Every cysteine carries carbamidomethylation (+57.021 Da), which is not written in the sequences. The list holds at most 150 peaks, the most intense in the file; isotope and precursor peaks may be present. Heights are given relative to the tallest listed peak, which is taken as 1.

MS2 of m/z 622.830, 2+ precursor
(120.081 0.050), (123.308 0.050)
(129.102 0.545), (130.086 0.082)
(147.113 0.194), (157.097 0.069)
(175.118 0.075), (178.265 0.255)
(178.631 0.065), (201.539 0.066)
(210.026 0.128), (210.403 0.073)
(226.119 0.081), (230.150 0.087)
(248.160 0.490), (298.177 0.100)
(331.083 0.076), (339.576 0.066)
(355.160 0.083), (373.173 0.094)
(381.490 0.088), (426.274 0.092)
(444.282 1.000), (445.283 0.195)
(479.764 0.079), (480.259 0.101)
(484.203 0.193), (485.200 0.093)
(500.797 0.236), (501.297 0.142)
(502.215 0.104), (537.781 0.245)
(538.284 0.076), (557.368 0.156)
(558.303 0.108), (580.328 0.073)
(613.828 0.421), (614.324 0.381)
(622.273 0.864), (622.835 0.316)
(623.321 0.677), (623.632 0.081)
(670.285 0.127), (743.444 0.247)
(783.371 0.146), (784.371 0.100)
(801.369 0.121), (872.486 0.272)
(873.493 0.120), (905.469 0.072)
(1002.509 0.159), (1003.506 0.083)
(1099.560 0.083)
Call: EDKEWIPVTK (confidence 99%)
Modifications: none
Chemical formula: C57H89N13O18
Monoisotopic mass: 1243.6449 Da
Share of listed intensity explained: 58%
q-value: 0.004
From protein: Small ribosomal subunit protein uS5 (Rps2, P25444)
Location: 56-65
Termini: one end was not made by the enzyme
Fragment assignments: 129.102 y1-H2O, 130.086 y1-NH3, 147.113 y1, 230.150 y2-H2O, 248.160 y2, 298.177 PVT internal, 355.160 b3-H2O, 373.173 b3, 426.274 y4-H2O, 444.282 y4, 445.283 y4 M+1, 484.203 b4-H2O, 500.797 y8++, 501.297 y8++ M+1, 502.215 b4, 557.368 y5, 558.303 y9++, 613.828 parent-H2O++, 614.324 parent-H2O++ M+1, 670.285 b5-H2O, 743.444 y6, 783.371 b6-H2O, 784.371 b6-H2O M+1, 801.369 b6, 872.486 y7, 873.493 y7 M+1

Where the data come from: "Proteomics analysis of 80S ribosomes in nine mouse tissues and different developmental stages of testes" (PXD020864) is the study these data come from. The specimen is from Mus musculus. Protein cleavage by trypsin. MS/MS on Orbitrap Fusion Lumos, fragmentation by HCD.